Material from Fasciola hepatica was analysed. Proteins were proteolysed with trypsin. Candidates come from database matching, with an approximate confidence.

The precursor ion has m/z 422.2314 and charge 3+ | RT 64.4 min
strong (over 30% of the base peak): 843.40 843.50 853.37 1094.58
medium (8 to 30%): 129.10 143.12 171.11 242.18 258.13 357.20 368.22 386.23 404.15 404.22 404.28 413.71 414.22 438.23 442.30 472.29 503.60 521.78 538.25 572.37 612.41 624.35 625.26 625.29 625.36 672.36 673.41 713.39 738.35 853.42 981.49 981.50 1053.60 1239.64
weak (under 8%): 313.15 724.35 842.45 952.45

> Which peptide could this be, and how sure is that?
- AVLKDISDFEK (98%)

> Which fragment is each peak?
a2 143.12, b2 171.11, y4 538.25, y5 625.29, b8 842.45, y8 981.49, y9 1094.58

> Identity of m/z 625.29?
You are looking at y5 at m/z 625.29, which corresponds to the last 5 residues (SDFEK), charge 1+.

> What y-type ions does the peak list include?
y4, y5, y8 and y9.

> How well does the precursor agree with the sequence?
Compared with the calculated m/z (422.2310), the error amounts to +1.0 ppm.